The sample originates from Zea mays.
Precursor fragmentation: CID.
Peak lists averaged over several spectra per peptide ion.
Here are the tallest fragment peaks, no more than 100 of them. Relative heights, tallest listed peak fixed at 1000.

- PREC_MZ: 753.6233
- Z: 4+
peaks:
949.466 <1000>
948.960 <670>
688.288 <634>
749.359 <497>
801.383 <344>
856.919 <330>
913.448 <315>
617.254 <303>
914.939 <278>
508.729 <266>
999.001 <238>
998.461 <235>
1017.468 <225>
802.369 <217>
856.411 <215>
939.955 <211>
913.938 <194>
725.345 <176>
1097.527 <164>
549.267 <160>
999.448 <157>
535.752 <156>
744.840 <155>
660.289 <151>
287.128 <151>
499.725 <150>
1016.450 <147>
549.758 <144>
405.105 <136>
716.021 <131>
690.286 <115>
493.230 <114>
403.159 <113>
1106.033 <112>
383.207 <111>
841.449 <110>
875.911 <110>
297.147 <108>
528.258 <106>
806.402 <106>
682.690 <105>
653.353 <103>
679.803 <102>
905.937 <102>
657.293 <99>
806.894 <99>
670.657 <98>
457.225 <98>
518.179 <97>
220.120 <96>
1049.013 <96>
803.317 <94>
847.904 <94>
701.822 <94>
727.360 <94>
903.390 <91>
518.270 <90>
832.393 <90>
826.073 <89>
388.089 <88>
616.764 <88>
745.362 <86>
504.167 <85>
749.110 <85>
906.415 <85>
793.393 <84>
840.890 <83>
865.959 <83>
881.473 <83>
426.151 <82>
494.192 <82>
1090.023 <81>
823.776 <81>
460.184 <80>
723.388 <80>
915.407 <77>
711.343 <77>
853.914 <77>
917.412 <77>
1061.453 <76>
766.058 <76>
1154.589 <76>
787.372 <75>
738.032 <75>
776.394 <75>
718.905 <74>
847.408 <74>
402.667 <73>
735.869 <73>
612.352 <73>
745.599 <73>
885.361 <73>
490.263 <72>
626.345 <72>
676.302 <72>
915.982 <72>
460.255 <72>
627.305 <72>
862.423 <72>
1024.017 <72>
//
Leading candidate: LC[+57.0215]EDVAINTVANTLALAEQHHC[+57.0215]YQLK, 99%
Elemental formula: C129H207N37O42S2 | Calculated monoisotopic mass: 3010.4641 Da | Explained intensity: 50% | Bond coverage: 15 of 25 | Order not fixed by the main ion series: C2-E3, T13-L14, A15-L16, A17-Q19, C22-K26
Peak annotations: [(949.466, "y16^2+i"), (948.960, "y16^2"), (688.288, "b6"), (749.359, "y12^2"), (801.383, "b7"), (856.919, "y14^2+i"), (913.448, "y15^2"), (617.254, "b5"), (998.461, "b9-H2O"), (856.411, "y14^2"), (939.955, "y16-H2O^2"), (913.938, "y15^2+i"), (725.345, "y25^4"), (1097.527, "b10-H2O"), (999.448, "b9-NH3"), (660.289, "a6"), (287.128, "int ANT"), (1016.450, "b9"), (405.105, "int C[+57.0215]ED"), (493.230, "y7^2"), (403.159, "b3"), (1106.033, "y19^2"), (657.293, "y10^2"), (518.179, "b4"), (1049.013, "y18^2"), (847.904, "y14-NH3^2"), (504.167, "int C[+57.0215]EDV"), (749.110, "parent-H2O^4"), (915.407, "b8"), (711.343, "y5"), (847.408, "y14-H2O^2")]